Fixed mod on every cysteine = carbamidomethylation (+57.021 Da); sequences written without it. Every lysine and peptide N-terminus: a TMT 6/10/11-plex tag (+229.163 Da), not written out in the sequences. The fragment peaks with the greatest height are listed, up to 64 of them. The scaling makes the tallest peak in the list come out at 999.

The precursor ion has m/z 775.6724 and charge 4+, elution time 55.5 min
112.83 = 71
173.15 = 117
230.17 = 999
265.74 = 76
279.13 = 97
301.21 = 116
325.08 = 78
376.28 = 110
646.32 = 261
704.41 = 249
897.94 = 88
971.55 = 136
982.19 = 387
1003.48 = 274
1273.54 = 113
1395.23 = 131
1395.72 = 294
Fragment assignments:
cleaved tag	230.17
b1	301.21
y1	376.28
b4	646.32
y4	704.41
b7	1003.48
Plausible peptides:
- ATEDELDKYSEALKDAQEK (0.90)
Backbone bonds with an ion: 5 of 18
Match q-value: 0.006
Observed mass: 3098.660 Da

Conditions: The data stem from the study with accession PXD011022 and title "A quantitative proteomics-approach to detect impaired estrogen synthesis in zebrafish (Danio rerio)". In terms of species, the sample is from Danio rerio. Conditions of this sample: material: testis; time: 21 days exposure. The protease here was trypsin. Spectrometer: Q Exactive.